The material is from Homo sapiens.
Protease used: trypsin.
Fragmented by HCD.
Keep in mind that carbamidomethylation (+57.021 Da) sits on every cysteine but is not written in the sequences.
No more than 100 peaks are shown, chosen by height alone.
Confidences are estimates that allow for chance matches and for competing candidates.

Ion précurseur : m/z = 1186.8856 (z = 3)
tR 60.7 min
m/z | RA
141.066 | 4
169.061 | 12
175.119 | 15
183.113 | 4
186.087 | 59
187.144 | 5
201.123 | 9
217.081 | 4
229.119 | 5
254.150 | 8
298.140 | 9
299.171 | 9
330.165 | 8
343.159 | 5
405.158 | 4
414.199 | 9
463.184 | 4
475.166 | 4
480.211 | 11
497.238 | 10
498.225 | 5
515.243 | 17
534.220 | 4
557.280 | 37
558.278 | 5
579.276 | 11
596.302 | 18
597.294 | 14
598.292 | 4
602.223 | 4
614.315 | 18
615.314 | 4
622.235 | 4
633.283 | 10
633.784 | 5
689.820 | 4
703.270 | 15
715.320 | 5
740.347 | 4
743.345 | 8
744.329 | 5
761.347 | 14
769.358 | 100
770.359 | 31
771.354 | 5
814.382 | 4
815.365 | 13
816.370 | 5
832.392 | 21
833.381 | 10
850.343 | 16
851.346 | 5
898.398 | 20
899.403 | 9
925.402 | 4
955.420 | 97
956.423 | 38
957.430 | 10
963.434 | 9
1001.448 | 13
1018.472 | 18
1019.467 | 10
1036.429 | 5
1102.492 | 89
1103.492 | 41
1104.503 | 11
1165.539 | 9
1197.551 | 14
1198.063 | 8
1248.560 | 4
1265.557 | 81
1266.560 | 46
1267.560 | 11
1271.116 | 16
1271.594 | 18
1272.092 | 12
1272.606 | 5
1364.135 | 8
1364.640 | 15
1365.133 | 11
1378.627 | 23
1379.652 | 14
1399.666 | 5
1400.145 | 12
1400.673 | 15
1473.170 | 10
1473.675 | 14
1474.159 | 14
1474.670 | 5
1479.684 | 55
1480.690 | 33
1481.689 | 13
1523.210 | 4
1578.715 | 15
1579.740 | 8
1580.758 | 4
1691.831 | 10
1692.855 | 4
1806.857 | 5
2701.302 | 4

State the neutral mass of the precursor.
It is 3557.635 Da, since (m/z − 1.00728) × 3 gives that value.

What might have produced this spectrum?
ANIDTVM(+15.99)AWFTEEDLDLVTLYFGEPDSTGHR - very strong

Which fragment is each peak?
| m/z | ion |
|---|---|
| 175.119 | y1 |
| 557.280 | y5 |
| 769.358 | y7 |
| 898.398 | y8 |
| 955.420 | y9 |
| 1102.492 | y10 |
| 1265.557 | y11 |
| 633.283 | y11++ |
| 1378.627 | y12 |
| 689.820 | y12++ |
| 1479.684 | y13 |
| 740.347 | y13++ |
| 1691.831 | y15 |
| 1806.857 | y16 |
| 1197.551 | y21++ |
| 1271.116 | y22++ |
| 1364.135 | y23++ |
| 1399.666 | y24++ |
| 1473.170 | y25++ |
| 186.087 | b2 |
| 299.171 | b3 |
| 414.199 | b4 |
| 515.243 | b5 |
| 614.315 | b6 |
| 761.347 | b7 |
| 832.392 | b8 |
| 1018.472 | b9 |
| 1165.539 | b10 |
| 169.061 | b2-NH3 |
| 497.238 | b5-H2O |
| 498.225 | b5-NH3 |
| 596.302 | b6-H2O |
| 597.294 | b6-NH3 |
| 743.345 | b7-H2O |
| 744.329 | b7-NH3 |
| 814.382 | b8-H2O |
| 815.365 | b8-NH3 |
| 1001.448 | b9-NH3 |
| 1248.560 | b11-H2O |
| 183.113 | int TV-H2O |
| 201.123 | int TV |
| 217.081 | int DT |
| 229.119 | int ID |
| 330.165 | int IDT |
| 343.159 | int NID |
| 405.158 | int M(+15.99)AW |
| 463.184 | int DTVM(+15.99) |
| 475.166 | int TEED |
| 598.292 | b6-NH3 M+1 |
| 615.314 | b6 M+1 |
| 633.784 | y11++ M+1 |
| 770.359 | y7 M+1 |
| 816.370 | b8-NH3 M+1 |
| 899.403 | y8 M+1 |
| 956.423 | y9 M+1 |
| 957.430 | y9 M+2 |
| 1019.467 | b9 M+1 |
| 1103.492 | y10 M+1 |
| 1104.503 | y10 M+2 |
| 1198.063 | y21++ M+1 |
| 1266.560 | y11 M+1 |
| 1267.560 | y11 M+2 |
| 1364.640 | y23++ M+1 |
| 1365.133 | y23++ M+2 |
| 1473.675 | y25++ M+1 |
| 1480.690 | y13 M+1 |
| 1481.689 | y13 M+2 |

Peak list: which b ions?
b2, b3, b4, b5, b6, b7, b8, b9 and b10.

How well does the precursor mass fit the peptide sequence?
Compared with the calculated m/z (1186.8838), the error amounts to +1.5 ppm.

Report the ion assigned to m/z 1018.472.
The peak at m/z 1018.472 belongs to b9, i.e. the first 9 residues (ANIDTVMAW), charge 1+.

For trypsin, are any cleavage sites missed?
Zero missed sites.